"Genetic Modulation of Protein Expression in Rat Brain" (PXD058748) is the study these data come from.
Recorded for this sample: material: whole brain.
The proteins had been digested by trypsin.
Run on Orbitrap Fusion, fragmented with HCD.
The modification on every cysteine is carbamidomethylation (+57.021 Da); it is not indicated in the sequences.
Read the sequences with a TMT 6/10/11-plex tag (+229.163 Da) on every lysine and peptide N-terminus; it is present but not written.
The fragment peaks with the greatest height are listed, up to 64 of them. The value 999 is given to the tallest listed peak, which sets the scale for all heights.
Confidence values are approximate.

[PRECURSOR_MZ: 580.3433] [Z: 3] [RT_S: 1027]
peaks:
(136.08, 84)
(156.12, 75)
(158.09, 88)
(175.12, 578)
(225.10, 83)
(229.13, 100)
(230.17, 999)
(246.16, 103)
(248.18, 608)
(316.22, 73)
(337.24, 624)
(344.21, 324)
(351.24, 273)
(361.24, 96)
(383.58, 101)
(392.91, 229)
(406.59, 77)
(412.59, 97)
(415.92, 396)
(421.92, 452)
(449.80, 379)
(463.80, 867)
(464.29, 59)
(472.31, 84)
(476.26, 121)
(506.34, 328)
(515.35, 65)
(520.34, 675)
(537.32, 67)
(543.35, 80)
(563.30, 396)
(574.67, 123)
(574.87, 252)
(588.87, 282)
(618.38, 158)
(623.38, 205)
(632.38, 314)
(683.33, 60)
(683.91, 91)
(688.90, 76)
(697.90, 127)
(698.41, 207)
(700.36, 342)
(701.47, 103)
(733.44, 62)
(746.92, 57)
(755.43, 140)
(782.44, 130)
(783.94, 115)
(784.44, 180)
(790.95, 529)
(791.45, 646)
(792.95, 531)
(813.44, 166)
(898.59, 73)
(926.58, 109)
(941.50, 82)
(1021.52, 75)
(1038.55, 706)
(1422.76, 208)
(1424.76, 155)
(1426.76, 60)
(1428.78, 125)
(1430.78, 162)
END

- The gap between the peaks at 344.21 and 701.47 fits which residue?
  Observed 357.26, residue mass 357.26, matched to lysine (K) with a TMT 6/10/11-plex tag.

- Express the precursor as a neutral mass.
  Taking the proton mass 1.00728 off the m/z and then multiplying by 3 gives 1738.008 Da.

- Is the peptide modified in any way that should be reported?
  The answer is no.

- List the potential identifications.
  NKPQLHSMVAR
Confidence in the match: 99%
Alternative assignments: none

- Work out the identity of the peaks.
  m/z 230.17: cleaved tag
m/z 463.80: b4^2+
m/z 1038.55: y9
m/z 520.34: b5^2+
m/z 175.12: y1
m/z 563.30: y5
m/z 700.36: y6
m/z 344.21: b1
m/z 632.38: b7^2+
m/z 588.87: b6^2+
m/z 351.24: b2^2+
m/z 698.41: y10^2+
m/z 623.38: b7-H2O^2+
m/z 813.44: y7
m/z 697.90: b8^2+
m/z 574.67: p-NH3^3+
m/z 476.26: y4
m/z 926.58: b4
m/z 246.16: y2
m/z 701.47: b2
m/z 229.13: y2-NH3
m/z 158.09: y1-NH3
m/z 225.10: int. HS
m/z 941.50: y8
m/z 688.90: b8-H2O^2+
m/z 1021.52: y9-NH3
m/z 898.59: a4
m/z 316.22: a1
m/z 683.33: y6-NH3

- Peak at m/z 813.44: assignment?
  The peak at m/z 813.44 is the ion y7, which here means the last 7 residues (LHSMVAR), charge 1+.

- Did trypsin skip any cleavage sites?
  Count: 0.

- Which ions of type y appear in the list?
  y1, y2, y4, y5, y6, y7, y8, y9 and y10.

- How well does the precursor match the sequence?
  Since the calculated m/z is 580.3432, the error works out to +0.2 ppm.